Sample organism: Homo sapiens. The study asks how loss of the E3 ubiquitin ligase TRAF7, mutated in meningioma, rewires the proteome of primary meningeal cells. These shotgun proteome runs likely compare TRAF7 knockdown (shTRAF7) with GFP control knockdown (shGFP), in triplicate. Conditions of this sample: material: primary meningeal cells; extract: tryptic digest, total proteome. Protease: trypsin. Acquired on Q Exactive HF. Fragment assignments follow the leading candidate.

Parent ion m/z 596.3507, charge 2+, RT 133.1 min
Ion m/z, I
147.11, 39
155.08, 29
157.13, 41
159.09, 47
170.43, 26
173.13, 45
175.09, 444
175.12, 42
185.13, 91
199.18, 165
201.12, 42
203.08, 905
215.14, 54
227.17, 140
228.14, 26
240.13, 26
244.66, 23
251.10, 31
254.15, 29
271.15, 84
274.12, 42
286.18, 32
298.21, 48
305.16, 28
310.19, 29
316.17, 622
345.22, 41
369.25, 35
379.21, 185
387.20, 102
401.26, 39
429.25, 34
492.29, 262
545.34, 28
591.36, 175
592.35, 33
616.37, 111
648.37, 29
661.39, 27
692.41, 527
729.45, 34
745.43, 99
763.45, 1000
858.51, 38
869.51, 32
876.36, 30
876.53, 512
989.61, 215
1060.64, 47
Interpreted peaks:
m/z 379.21: y3 +GRF
m/z 492.29: y4 +L
m/z 591.36: y5 +V
m/z 692.41: y6 +T
m/z 763.45: y7 +A
m/z 876.53: y8 +L
m/z 989.61: y9 +L
m/z 1060.64: y10 +A
m/z 203.08: b2 +MA
m/z 316.17: b3 +L
m/z 429.25: b4 +L
m/z 305.16: y2-NH3
m/z 745.43: y7-H2O
m/z 858.51: y8-H2O
m/z 175.09: a2
m/z 401.26: a4
m/z 157.13: internal AL-CO
m/z 173.13: internal TV-CO
m/z 185.13: internal AL
m/z 199.18: internal LL-CO
m/z 201.12: internal TV
m/z 227.17: internal LL
m/z 286.18: internal LAT
m/z 298.21: internal ALL
m/z 369.25: internal ALLA
Likeliest peptide: MALLATVLGRF, 99%
Chemical formula: C55H94N14O13S
Precursor error: +1.9 ppm
Bonds covered: 8 of 10